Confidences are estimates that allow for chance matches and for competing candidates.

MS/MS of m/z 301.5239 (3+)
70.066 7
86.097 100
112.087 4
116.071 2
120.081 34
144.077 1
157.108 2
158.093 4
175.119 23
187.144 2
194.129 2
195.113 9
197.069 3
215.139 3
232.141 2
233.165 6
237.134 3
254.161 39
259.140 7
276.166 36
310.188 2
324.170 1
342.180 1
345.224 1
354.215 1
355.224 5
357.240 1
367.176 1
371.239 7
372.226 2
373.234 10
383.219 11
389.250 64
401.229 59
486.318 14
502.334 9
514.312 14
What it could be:
- RPFLLTR [50%]
- RPFIITR [50%]
Observed mass: 901.550 Da
Peak annotations (best match):
y1	175.119
y2	276.166
y3	389.250
y4	502.334
b2	254.161
b3	401.229
b4	514.312
y1-18	157.108
y1-17	158.093
y2-17	259.140
y3-18	371.239
y3-17	372.226
b2-17	237.134
b3-18	383.219
a3	373.234
a4	486.318
int. LT-28	187.144
int. LT	215.139
immonium P	70.066
immonium L/I	86.097
immonium R-17	112.087
immonium F	120.081

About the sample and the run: Sample source (organism): Sordaria macrospora. Protease: trypsin.